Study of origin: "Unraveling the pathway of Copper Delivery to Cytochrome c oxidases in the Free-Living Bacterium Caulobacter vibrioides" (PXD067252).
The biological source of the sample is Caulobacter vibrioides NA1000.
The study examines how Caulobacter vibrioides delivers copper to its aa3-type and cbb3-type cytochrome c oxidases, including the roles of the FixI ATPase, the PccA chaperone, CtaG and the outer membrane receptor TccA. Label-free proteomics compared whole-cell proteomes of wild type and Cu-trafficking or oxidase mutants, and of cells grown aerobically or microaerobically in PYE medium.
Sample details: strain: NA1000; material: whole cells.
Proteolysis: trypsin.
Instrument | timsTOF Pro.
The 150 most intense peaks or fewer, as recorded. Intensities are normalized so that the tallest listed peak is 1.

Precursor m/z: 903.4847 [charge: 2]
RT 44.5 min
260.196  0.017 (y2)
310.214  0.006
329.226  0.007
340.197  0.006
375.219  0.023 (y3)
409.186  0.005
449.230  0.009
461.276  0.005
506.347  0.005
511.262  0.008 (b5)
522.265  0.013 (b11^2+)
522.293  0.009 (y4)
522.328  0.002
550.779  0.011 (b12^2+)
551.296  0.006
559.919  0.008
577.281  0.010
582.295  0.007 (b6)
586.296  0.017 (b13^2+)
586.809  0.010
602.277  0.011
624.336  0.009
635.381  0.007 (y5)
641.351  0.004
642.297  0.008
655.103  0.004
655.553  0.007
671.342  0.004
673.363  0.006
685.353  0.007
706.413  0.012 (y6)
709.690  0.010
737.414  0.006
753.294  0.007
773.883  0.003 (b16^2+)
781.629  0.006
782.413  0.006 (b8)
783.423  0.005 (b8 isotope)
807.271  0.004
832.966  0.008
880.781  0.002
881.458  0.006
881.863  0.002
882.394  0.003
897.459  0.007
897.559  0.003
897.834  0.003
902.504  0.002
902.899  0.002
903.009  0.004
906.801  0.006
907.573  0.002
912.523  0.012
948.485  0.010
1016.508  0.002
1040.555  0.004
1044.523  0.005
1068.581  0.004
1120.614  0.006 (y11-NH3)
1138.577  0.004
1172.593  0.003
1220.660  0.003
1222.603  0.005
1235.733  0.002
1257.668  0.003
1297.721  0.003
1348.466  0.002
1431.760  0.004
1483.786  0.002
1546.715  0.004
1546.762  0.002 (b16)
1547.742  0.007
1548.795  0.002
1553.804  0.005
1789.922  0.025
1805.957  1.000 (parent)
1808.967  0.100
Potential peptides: {"RPGAEASLGGFGALFDLK": "very likely, 90%"}
Calculated mass: 1804.9472 Da
Mass error: +4.2 ppm
Matched intensity: 73%
Source protein: Phosphoribosylformylglycinamidine cyclo-ligase (purM, A0A0H3C924)
Protein positions: 36-53
Stretches of unproven order: R1-E5, S7-L8, G9-F11, L17-K18